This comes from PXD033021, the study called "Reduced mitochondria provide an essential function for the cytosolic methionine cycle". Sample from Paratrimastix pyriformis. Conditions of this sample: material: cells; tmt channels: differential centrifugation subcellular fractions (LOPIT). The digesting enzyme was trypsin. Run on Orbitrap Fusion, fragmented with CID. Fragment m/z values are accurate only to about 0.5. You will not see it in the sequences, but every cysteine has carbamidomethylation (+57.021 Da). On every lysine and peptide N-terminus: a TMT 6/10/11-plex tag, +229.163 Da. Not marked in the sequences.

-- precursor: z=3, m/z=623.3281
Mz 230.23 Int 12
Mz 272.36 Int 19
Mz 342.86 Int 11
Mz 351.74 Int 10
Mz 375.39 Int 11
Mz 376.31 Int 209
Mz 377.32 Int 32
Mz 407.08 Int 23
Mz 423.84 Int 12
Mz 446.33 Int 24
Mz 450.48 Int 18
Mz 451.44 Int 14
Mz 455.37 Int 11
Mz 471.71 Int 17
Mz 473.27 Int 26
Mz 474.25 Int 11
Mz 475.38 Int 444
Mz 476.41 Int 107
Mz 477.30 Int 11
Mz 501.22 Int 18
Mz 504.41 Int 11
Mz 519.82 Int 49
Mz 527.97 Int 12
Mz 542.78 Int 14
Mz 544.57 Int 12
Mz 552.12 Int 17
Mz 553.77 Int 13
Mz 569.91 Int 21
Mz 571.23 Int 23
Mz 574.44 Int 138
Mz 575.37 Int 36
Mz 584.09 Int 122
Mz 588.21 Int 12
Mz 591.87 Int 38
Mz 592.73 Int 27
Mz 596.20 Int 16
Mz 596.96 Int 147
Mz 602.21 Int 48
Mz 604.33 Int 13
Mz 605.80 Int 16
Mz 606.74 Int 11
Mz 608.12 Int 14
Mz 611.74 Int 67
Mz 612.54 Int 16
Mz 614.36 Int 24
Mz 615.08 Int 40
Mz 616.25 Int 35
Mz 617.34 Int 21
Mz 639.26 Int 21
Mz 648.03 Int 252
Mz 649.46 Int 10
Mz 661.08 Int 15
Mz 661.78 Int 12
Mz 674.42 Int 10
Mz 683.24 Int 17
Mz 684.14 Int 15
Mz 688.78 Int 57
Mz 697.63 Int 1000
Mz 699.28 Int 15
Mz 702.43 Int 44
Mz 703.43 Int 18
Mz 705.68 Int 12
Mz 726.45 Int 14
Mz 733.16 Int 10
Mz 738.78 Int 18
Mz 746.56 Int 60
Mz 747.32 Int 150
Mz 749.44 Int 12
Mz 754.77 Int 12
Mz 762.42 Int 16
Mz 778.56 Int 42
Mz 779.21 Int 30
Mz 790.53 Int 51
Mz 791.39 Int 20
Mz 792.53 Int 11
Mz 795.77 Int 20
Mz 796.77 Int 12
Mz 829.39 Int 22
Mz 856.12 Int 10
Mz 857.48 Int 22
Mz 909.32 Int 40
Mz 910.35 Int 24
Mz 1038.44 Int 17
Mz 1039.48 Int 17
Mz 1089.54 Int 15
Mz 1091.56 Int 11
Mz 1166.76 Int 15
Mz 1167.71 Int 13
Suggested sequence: EAACTM[Oxidation]EQQVVK
Reliability: 99%
Formula: C72[13C]8H136N18[15N]2O26S2
Theoretical neutral mass: 1866.9585 Da
Error: +2.1 ppm
Explained intensity: 64%
Bond coverage: 6 of 11
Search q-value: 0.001
Protein match: Calcium load-activated calcium channel (PAPYR_5230, A0ABQ8UKJ5)
Location: 51-62
Species: Paratrimastix pyriformis
Neutral mass: 1866.962 Da
Order taken from the database: E1-M6
Identified fragments: y1 = 376.31; y2 = 475.38; y3 = 574.44; y4 = 702.43; b6 = 909.32; b7^2 = 519.82; b8^2 = 584.09; b9^2 = 648.03; b10^2 = 697.63; b11^2 = 747.32; b6-H2O^2 = 446.33; a3 = 473.27; y1 isotope = 377.32; y2 isotope = 476.41; y3 isotope = 575.37; y4 isotope = 703.43; b6 isotope = 910.35